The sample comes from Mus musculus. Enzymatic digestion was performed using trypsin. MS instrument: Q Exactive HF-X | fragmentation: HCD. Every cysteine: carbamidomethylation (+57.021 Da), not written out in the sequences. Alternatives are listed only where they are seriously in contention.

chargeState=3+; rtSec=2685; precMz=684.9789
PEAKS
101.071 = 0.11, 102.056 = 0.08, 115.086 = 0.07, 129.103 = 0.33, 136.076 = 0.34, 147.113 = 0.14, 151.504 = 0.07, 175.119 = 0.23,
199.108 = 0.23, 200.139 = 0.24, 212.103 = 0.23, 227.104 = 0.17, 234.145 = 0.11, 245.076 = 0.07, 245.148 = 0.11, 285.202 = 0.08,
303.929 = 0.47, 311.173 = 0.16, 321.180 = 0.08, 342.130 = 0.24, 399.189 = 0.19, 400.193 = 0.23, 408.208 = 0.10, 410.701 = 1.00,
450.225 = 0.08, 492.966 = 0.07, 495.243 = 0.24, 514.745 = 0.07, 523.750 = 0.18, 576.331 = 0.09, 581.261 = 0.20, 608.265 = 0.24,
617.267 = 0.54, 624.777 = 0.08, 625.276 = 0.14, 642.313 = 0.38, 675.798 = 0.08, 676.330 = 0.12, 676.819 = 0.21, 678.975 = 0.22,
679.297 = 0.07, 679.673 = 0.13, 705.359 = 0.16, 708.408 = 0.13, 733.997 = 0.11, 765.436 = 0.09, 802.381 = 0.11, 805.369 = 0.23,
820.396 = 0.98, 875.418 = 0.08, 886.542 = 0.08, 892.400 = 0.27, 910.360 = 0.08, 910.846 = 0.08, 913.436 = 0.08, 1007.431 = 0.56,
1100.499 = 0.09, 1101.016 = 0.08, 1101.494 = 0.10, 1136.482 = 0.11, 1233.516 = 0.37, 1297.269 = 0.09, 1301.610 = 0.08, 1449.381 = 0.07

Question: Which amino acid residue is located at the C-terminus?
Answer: Lysine [K].

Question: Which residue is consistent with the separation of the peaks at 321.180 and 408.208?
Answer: The match is serine (S): gap 87.028, residue mass 87.032.

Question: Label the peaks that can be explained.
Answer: y1 = 147.113, y2 = 234.145, y3 = 321.180, y4 = 408.208, y5 = 495.243, y6 = 642.313, y7 = 805.369, y8 = 892.400, y9 = 1007.431, y10 = 1136.482, y11 = 1233.516, y11^2 = 617.267, b2 = 285.202, b4 = 576.331, b5 = 705.359, b6 = 820.396, b6^2 = 410.701, b8^2 = 523.750, b9^2 = 581.261, b10^2 = 624.777, y1-H2O = 129.103, y6-NH3 = 625.276, y11-H2O^2 = 608.265, b6-H2O = 802.381, b7-H2O^2 = 450.225, b8-H2O^2 = 514.745, precursor-H2O^3 = 678.975, precursor-NH3^3 = 679.297, int PE-CO = 199.108, int PE = 227.104, int ED = 245.076, int EDP = 342.130, immonium Q = 101.071, immonium E = 102.056, immonium Y = 136.076

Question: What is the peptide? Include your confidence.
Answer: RKYQEDPEDSYFSSSSK
Estimated confidence: near certain, 99%

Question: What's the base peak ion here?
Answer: m/z 410.701: b6^2, the first 6 residues (RKYQED), charge 2+.

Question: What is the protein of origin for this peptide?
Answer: ADP-ribosylation factor GTPase-activating protein 3 (Arfgap3, Q9D8S3), residues 339 to 355.

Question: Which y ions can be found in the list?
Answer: y1, y2, y3, y4, y5, y6, y7, y8, y9, y10 and y11.